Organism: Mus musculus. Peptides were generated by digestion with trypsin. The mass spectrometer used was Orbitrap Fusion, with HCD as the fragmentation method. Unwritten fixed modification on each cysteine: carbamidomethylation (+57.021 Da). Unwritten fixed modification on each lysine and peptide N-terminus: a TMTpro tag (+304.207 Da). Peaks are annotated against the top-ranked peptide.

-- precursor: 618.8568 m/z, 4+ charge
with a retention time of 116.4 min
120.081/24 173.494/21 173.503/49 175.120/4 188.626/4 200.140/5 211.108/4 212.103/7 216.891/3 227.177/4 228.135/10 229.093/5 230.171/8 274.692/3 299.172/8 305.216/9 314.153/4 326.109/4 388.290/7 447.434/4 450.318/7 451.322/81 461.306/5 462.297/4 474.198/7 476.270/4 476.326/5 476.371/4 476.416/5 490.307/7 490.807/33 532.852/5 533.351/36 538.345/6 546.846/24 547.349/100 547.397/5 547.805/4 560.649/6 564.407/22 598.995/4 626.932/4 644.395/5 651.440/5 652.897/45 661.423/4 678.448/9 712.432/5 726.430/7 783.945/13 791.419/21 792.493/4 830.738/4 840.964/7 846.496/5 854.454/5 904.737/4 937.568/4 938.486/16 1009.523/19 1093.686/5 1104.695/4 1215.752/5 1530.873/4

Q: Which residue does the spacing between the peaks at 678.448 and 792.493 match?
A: A gap of 114.045 fits asparagine (N), residue mass 114.043.

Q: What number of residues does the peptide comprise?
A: It has 14 residues.

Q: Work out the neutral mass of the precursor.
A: 2471.398 Da = 4 × (m/z − 1.00728).

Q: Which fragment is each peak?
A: 451.322 = y1, 564.407 = y2, 678.448 = y3, 792.493 = y4, 462.297 = b3(2+), 490.807 = b4(2+), 1093.686 = b5, 547.349 = b5(2+), 652.897 = b7(2+), 726.430 = b8(2+), 783.945 = b9(2+), 840.964 = b10(2+), 661.423 = y3-NH3, 538.345 = b5-H2O(2+), 200.140 = int(NI-CO), 212.103 = int(PN), 228.135 = int(NI), 229.093 = int(NN), 474.198 = int(PNFD), 120.081 = imm(F), 305.216 = tag ion

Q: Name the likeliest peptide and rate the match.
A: KGEGLPNFDNNNIK [very strong]

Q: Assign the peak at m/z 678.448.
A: The peak at m/z 678.448 belongs to y3, i.e. the last 3 residues (NIK), charge 1+.

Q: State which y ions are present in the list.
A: y1, y2, y3 and y4.

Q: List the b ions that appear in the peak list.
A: b3, b4, b5, b7, b8, b9 and b10.